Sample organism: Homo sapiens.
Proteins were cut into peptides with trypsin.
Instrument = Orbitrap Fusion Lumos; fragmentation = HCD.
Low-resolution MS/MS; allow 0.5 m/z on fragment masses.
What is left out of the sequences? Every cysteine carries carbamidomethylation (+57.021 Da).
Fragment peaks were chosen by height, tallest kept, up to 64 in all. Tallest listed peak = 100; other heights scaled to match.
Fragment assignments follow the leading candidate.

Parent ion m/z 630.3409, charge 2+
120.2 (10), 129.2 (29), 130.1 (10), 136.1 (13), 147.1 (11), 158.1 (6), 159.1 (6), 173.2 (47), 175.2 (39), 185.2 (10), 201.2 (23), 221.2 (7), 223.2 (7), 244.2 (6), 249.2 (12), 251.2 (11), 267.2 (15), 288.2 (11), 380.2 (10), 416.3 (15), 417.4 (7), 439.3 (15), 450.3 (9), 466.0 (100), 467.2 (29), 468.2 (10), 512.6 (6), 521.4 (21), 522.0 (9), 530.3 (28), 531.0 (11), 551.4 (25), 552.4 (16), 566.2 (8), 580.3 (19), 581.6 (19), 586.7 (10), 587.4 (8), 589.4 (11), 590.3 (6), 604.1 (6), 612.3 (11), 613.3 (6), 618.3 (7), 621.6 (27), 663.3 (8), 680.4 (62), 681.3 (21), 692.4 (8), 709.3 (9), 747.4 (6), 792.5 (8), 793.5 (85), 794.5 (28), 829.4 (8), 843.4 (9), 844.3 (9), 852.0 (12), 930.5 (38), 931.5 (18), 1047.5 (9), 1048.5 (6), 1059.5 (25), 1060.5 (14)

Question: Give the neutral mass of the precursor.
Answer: Neutral mass = 2 × (m/z − 1.00728) = 1258.667 Da.

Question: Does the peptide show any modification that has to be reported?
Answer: No, none.

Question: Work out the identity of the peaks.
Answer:
ion	m/z
imm(F)	120.2
y1-NH3	158.1
a2	173.2
y1	175.2
b2	201.2
a4	439.3
y3	450.3
y7^2	466.0
b4	467.2
b4 isotope	468.2
y8^2	530.3
y4	551.4
b5	580.3
y5	680.4
y5 isotope	681.3
b6-NH3	692.4
b6	709.3
b7-H2O	792.5
y6	793.5
y6 isotope	794.5
y7	930.5
y7 isotope	931.5
y8	1059.5
y8 isotope	1060.5

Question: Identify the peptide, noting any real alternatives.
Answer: SLEHLETFKR
P(correct): 99%

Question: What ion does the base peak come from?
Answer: m/z 466.0 is y7^2: the last 7 residues (HLETFKR), charge 2+.